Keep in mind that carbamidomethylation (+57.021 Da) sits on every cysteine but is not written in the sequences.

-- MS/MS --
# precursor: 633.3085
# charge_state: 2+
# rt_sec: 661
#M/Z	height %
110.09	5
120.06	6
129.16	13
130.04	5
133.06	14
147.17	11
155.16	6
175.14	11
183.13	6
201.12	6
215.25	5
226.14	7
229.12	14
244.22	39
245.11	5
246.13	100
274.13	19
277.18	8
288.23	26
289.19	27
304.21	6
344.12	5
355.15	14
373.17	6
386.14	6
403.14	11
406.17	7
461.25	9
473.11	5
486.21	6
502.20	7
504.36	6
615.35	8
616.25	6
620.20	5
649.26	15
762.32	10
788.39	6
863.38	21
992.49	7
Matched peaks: y1+ +K (147.17), y2+ +P (244.22), y3+ +E (373.17), y4+ +E (502.20), y5+ +F (649.26), y6+ +I (762.32), y7+ +T (863.38), y8+ +E (992.49), b2+ +CL (274.13), b3+ +E (403.14), b4+ +T (504.36), y1-H2O+ (129.16), y2-H2O+ (226.14), y3-H2O+ (355.15), b3-NH3+ (386.14), b4-H2O+ (486.21), a1+ (133.06), a2+ (246.13), Imm-F (120.06)
Match: CLETIFEEPK (almost certain)
Chemical formula: C56H88N12O19S; Theoretical neutral mass: 1264.6009 Da; Intensity explained: 64%; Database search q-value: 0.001; Measured neutral mass: 1264.602 Da

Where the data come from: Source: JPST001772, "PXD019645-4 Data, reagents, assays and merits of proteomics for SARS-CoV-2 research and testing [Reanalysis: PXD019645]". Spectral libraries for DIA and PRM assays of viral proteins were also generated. enzyme=trypsin. The mass spectrometer used for acquisition was Orbitrap Fusion Lumos. Low-resolution MS/MS; allow 0.5 m/z on fragment masses.